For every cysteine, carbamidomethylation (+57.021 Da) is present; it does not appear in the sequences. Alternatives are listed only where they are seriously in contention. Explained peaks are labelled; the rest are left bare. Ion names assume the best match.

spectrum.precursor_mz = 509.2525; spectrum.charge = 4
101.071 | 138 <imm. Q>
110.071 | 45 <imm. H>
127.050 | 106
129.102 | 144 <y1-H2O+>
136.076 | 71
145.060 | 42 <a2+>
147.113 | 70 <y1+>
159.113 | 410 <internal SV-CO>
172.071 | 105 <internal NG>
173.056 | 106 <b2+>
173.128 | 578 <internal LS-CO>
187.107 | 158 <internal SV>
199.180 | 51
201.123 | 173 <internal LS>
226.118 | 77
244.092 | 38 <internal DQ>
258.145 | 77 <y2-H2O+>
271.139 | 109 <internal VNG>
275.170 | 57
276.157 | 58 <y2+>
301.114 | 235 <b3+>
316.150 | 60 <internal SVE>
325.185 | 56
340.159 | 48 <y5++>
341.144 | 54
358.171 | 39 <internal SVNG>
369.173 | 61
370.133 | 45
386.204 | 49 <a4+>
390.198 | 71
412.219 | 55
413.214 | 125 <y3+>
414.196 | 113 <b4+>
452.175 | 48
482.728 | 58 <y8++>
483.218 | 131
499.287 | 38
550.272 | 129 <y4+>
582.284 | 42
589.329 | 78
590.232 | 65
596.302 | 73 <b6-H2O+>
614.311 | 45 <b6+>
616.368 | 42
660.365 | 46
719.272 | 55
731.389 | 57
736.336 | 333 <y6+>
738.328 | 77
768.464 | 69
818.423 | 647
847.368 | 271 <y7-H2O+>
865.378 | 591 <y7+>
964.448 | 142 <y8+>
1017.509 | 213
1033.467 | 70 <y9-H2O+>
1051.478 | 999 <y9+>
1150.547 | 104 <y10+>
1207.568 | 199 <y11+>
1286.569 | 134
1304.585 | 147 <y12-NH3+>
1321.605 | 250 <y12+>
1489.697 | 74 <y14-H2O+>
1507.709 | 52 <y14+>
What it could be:
#1 GDQLLSVNGVSVEGEHHEK, confident, 99%
Mods: none
Calculated monoisotopic mass: 2032.9814 Da
Error: -0.2 ppm
Matched intensity: 73%

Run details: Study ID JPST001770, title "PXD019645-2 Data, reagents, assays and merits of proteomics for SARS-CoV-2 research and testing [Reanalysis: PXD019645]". Peptides were produced with trypsin as the protease. Acquisition was done on Orbitrap Fusion Lumos.